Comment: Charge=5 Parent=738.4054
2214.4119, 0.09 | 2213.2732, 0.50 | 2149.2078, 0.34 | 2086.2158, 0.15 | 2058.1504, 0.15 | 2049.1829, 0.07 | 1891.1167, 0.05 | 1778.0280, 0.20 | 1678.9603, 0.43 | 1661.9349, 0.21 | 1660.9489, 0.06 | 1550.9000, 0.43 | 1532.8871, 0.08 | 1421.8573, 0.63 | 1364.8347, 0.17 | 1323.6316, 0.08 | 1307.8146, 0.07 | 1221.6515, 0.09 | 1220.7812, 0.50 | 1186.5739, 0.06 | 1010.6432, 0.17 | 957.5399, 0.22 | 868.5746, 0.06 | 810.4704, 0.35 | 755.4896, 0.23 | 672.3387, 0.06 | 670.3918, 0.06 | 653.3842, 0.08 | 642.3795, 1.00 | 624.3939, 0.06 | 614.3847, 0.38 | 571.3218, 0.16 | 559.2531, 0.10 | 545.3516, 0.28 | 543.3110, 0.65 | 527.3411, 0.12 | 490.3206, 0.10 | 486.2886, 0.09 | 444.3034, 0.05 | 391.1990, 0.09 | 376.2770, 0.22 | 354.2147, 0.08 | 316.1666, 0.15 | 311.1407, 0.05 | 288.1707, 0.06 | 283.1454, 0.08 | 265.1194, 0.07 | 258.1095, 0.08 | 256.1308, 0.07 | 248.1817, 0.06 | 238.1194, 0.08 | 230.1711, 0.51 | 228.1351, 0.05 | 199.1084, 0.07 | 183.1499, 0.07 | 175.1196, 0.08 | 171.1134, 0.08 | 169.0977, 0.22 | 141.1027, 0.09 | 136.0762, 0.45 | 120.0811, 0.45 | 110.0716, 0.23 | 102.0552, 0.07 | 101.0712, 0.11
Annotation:
b6: 642.3795
b5: 543.3110
y9: 1421.8573
whole tag: 230.1711
y6: 1220.7812
Imm-F: 120.0811
Imm-Y: 136.0762
y11: 1678.9603
y10: 1550.9000
a6: 614.3847
b8: 810.4704
int. PA: 169.0977
y1: 376.2770
b9: 957.5399
y11-17: 1661.9349
y12: 1778.0280
y8: 1364.8347
y4: 1010.6432
int. PAF: 316.1666
Imm-Q: 101.0712
y2: 490.3206
b11: 1221.6515
b4: 486.2886
int. PA-28: 141.1027
y3: 653.3842
int. PTG-18: 238.1194
y10-18: 1532.8871
int. QE: 258.1095
int. TP-28: 171.1134
int. FY-28: 283.1454
Imm-E: 102.0552
y15: 2049.1829
int. YT: 265.1194
int. TP: 199.1084
y7: 1307.8146
int. PTG: 256.1308
y11-18: 1660.9489
int. VQ: 228.1351
int. FY: 311.1407
y13: 1891.1167
Best candidate: (+229.16)-AGGAGVPAFYTPTGYGTLVQEGGSPIK(+229.16)YNK(+229.16) (99%)
Molecular formula: C161[13C]12H266N37[15N]3O48; Mass error: -0.3 ppm; Matched intensity: 73%; Bonds covered: 19 of 29; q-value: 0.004; Taxon: Homo sapiens; Residues the ladder does not order: A1-A4, P7-A8, Y10-T11, P12-Y15, G16-T17, P25-I26

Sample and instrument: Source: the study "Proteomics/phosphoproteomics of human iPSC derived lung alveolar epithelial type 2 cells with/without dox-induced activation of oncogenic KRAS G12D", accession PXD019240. Species of origin: Homo sapiens. Sample details: strain: iPSC line with NKX2-1 GFP and SFTPC tdTomato reporters; material: iPSC-derived alveolar epithelial type 2 cells; genotype: doxycycline-inducible KRAS G12D in AAVS1; extract: whole proteome; tmt mix: doxycycline vs vehicle. Proteins were proteolysed with trypsin. Instrument used: Q Exactive HF-X. Fragment peaks have been charge-reduced to 1+ wherever their charge could be determined.